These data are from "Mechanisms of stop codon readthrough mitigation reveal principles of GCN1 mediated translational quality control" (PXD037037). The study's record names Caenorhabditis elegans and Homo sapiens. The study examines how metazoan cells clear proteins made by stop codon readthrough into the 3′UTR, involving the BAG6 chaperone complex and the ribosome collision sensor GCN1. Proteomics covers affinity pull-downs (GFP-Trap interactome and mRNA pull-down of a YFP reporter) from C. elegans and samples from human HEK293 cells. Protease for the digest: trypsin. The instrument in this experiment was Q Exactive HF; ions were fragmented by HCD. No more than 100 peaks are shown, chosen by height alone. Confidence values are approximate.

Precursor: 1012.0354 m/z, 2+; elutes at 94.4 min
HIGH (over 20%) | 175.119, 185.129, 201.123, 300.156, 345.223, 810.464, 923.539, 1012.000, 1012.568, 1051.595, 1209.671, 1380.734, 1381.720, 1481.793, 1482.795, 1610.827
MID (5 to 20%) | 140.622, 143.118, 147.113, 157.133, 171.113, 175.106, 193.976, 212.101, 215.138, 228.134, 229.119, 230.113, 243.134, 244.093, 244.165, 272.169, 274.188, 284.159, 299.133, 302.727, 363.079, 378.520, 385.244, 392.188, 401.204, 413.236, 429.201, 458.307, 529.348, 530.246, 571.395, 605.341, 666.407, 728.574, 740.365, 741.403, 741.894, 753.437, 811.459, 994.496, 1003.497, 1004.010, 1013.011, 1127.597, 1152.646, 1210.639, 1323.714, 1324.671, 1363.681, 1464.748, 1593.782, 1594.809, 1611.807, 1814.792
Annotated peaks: 143.118 = internal-LG-CO | 157.133 = a_2 | 171.113 = internal-LG | 175.119 = y_1 | 185.129 = b_2 | 201.123 = internal-DI-CO | 212.101 = internal-TQ-H2O | 215.138 = internal-IE-CO | 229.119 = internal-DI | 230.113 = internal-TQ | 243.134 = internal-IE | 274.188 = y_2 | 300.156 = b_3 | 345.223 = y_3 | 385.244 = a_4 | 401.204 = internal-IETG | 413.236 = b_4 | 429.201 = internal-ADIE | 458.307 = y_4 | 529.348 = y_5 | 605.341 = y_12++ | 666.407 = y_6 | 741.403 = y_15++ | 753.437 = y_7 | 810.464 = y_8 | 923.539 = y_9 | 1051.595 = y_10 | 1152.646 = y_11 | 1209.671 = y_12 | 1323.714 = y_13 | 1380.734 = y_14 | 1464.748 = y_15-NH3 | 1481.793 = y_15 | 1482.795 = y_15 M+1 | 1593.782 = y_16-NH3 | 1610.827 = y_16
First choice: LADIETGNGTQLGSHALAVR (confident)
Error: +3.4 ppm | Source protein: Mitotic checkpoint protein bub-3 (bub-3, Q9XWH0) | Precursor neutral mass: 2022.056 Da | Order taken from the database: L1-A2